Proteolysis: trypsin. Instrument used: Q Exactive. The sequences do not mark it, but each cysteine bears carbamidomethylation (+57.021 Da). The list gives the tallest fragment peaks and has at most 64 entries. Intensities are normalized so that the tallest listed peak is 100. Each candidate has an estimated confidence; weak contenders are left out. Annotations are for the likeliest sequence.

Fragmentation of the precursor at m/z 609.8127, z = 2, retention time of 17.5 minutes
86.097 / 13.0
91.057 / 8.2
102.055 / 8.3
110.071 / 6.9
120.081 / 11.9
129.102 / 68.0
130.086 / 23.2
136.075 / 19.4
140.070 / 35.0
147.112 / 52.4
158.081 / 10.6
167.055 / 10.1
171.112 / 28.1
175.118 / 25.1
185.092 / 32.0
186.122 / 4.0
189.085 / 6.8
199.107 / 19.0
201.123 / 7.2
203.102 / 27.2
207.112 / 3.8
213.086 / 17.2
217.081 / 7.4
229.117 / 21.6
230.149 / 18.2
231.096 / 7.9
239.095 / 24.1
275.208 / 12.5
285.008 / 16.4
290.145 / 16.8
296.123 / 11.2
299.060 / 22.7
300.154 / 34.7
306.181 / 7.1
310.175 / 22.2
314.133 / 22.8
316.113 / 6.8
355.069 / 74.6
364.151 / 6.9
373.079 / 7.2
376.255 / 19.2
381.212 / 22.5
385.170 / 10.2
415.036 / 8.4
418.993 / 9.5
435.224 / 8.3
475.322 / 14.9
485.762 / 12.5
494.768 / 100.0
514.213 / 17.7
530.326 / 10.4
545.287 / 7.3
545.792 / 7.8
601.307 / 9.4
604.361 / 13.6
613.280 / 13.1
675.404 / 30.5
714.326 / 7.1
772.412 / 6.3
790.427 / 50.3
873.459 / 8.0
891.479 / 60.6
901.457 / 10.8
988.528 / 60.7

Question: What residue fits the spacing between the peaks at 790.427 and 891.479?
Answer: The two peaks differ by 101.052; this matches threonine (T), residue mass 101.048.

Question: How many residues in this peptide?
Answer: A total of 11 residues.

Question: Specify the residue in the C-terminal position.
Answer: It is lysine (K).

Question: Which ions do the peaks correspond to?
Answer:
494.768 y9++
129.102 y1-H2O
988.528 y9
891.479 y8
147.112 y1
790.427 y7
300.154 a3
675.404 y6
171.112 internal-TP-CO
203.102 a2
130.086 y1-NH3
314.133 internal-PTD
229.117 internal-EV
376.255 y3
199.107 internal-TP
230.149 internal-TK
514.213 internal-PTDAE
213.086 b2-H2O
475.322 y4
604.361 y5
613.280 internal-PTDAEV
275.208 y2
485.762 y9-H2O++
296.123 internal-PTD-H2O
385.170 internal-PTDA
102.055 a1
873.459 y8-H2O
231.096 b2
545.792 y10++ isotope
217.081 internal-TD
545.287 y10++
201.123 internal-VT
189.085 internal-TD-CO
316.113 internal-DAE
772.412 y7-H2O

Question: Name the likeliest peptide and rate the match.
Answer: ETPTDAEVTKK (confidence 99%)

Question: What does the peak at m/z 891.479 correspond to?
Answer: It is y8 at m/z 891.479: the last 8 residues (TDAEVTKK), charge 1+.

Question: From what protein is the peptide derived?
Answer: Golgin subfamily A member 5 (MEDL_7159, A0A8S3Q686), residues 658 to 668.

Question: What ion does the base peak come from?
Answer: What appears at m/z 494.768 is y9++, namely the last 9 residues (PTDAEVTKK), charge 2+.

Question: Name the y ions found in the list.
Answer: y1, y2, y3, y4, y5, y6, y7, y8, y9 and y10.